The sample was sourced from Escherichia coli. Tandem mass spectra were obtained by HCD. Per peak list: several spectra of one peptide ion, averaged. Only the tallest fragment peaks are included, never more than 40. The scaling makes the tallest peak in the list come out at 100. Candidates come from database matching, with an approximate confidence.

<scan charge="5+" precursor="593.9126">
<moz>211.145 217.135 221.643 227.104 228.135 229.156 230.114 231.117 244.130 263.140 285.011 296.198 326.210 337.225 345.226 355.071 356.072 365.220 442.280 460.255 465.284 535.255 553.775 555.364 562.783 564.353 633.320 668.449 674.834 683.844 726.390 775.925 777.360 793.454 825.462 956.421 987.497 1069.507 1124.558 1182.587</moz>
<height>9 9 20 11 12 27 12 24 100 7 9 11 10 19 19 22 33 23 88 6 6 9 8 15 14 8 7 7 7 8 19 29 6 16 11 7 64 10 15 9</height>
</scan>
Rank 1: AGNDANRQELLTTLQNLSNDELLPVAR
Confidence: high, 90%
Modified residues: none; Formula: C124H209N39O45; Calculated mass: 2964.5265 Da; Share of listed intensity explained: 27%; Bond coverage: 7 of 26; Protein match: Phosphoenolpyruvate carboxylase (ppc, P00864)
Fragment assignments: y3 = 345.226, y4 = 442.280, y4++ = 221.643, y5 = 555.364, y6 = 668.449, b9 = 956.421, b10 = 1069.507, b10++ = 535.255, b11 = 1182.587, b12-H2O++ = 633.320, b13-H2O++ = 683.844